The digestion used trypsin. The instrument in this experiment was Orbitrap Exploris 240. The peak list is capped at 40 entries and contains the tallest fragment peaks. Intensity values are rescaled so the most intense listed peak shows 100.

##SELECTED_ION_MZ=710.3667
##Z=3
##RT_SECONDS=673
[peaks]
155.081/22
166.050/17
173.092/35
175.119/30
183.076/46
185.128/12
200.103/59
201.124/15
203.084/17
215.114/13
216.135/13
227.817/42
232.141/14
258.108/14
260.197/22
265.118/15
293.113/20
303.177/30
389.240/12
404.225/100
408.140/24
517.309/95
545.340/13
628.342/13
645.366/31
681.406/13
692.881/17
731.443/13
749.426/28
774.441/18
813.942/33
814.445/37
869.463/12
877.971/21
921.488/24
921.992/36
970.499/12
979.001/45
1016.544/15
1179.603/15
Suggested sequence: ATDSQEIQQLRNEVQELK, 0.90
Precursor error: +1.1 ppm; Bond coverage: 8 of 17; Measured neutral mass: 2128.078 Da; Peptide ends: one end was not made by the enzyme; Residues whose order the peaks leave open: A1-T2, Q8-Q15, L17-K18
Fragment ions: b(2)-H2O at 155.081, b(2) at 173.092, y(2) at 260.197, y(3) at 389.240, y(11)++ at 692.881, y(12)++ at 749.426, y(13)++ at 813.942, y(13)++ isotope at 814.445, y(14)-NH3++ at 869.463, y(14)++ at 877.971, y(15)++ at 921.488, y(15)++ isotope at 921.992, y(16)++ at 979.001